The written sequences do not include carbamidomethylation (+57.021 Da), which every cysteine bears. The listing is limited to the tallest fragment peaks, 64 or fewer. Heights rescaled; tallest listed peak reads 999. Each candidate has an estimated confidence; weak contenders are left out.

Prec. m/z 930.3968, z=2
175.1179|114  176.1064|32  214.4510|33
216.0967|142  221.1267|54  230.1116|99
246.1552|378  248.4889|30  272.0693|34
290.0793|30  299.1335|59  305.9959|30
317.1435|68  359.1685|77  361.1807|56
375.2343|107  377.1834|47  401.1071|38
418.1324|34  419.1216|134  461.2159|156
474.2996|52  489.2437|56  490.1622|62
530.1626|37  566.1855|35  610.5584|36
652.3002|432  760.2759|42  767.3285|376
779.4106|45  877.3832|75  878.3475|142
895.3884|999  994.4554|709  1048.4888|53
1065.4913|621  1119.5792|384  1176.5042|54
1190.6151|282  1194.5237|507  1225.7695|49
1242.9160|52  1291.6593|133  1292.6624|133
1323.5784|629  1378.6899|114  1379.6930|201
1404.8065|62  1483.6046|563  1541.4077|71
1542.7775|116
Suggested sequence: FTQCEEAVQDYQDAR
Posterior probability: 99%
Mods: only the fixed ones | Chemical formula: C77H114N22O30S | Calculated mass: 1858.7792 Da | Explained intensity: 67% | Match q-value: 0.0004
Fragment ions: [(175.12, "y1"), (221.13, "a2"), (230.11, "int. TQ"), (246.16, "y2"), (272.07, "int. CE-H2O"), (290.08, "int. CE"), (359.17, "b3-H2O"), (361.18, "y3"), (377.18, "b3"), (419.12, "int. CEE"), (489.24, "y4"), (652.30, "y5"), (767.33, "y6"), (877.38, "y7-H2O"), (895.39, "y7"), (994.46, "y8"), (1065.49, "y9"), (1194.52, "y10"), (1323.58, "y11"), (1483.60, "y12")]

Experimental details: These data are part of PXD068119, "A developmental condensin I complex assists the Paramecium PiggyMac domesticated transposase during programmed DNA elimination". Material from Paramecium tetraurelia was analysed. Proteolysis: trypsin. The instrument in this experiment was timsTOF Pro 2.